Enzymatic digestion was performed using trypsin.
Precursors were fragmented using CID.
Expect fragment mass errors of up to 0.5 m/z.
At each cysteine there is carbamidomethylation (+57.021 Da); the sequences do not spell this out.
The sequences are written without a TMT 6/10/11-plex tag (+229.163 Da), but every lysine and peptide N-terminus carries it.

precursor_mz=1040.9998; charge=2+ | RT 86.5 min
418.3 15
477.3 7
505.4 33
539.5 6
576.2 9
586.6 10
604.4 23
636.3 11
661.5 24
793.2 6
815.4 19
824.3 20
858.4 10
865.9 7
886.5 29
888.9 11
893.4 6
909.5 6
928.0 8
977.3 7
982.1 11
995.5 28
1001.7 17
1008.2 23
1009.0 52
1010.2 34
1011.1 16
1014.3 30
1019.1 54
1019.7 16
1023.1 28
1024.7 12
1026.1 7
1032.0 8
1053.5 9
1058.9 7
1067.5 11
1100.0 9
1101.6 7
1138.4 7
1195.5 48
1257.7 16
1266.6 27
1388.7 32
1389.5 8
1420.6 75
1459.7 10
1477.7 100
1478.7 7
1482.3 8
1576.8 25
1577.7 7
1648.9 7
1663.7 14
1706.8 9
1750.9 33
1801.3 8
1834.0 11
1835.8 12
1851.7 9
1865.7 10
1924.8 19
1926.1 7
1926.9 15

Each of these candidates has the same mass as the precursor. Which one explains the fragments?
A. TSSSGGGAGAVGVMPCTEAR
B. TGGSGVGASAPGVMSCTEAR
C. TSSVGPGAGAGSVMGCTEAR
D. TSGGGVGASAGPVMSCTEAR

C, that is, TSSVGPGAGAGSVMGCTEAR.

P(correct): 0.99
Fragment annotation: b2 (418.3), a3 (477.3), b3 (505.4), b4 (604.4), y5 (636.3), b5 (661.5), b7 (815.4), y7 (824.3), b8 (886.5), parent-H2O++ (1032.0), y10 (1067.5), y11 (1138.4), y12 (1195.5), b13 (1257.7), y13 (1266.6), b14 (1388.7), y15 (1420.6), y16-H2O (1459.7), y16 (1477.7), y16 M+1 (1478.7), y17 (1576.8), y17 M+1 (1577.7), y18 (1663.7), b17 (1706.8), y19 (1750.9), b18 (1835.8)